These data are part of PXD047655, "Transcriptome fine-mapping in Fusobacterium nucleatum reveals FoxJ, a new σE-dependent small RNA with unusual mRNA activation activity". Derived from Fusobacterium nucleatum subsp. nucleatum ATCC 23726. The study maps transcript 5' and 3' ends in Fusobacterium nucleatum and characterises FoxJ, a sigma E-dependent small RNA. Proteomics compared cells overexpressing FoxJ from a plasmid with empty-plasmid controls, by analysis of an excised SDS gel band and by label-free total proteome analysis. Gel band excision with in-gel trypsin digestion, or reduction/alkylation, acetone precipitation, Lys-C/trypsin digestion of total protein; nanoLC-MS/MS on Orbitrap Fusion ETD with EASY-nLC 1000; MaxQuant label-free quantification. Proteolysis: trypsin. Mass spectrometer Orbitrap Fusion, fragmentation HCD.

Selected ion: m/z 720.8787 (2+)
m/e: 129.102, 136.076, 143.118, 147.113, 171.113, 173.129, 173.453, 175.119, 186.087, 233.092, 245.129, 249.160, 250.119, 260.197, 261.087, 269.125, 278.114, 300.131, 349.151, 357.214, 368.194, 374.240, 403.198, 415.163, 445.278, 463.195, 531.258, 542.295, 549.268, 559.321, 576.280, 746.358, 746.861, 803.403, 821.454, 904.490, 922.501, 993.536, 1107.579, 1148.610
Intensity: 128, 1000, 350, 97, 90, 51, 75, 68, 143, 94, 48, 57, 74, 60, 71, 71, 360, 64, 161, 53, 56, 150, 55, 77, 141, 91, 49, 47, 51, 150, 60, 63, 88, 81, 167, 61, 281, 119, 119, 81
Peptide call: GIYNATVYNANIK, 99%
Modified residues: none
Formula: C65H101N17O20
Precursor error: +1.4 ppm
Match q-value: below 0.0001
Source protein: Inner membrane protein CreD (HMPREF0397_1237, D5RDF2)
Species: Fusobacterium nucleatum
Peak annotations:
129.10	y1-H2O
136.08	imm Y
143.12	a2
147.11	y1
171.11	b2
186.09	int(NA)
250.12	int(YN-CO)
260.20	y2
278.11	int(YN)
300.13	int(NAN)
349.15	int(YNA)
357.21	y3-NH3
374.24	y3
445.28	y4
463.20	int(YNAN)
542.30	y5-NH3
559.32	y5
821.45	y7
904.49	y8-H2O
922.50	y8
993.54	y9
1107.58	y10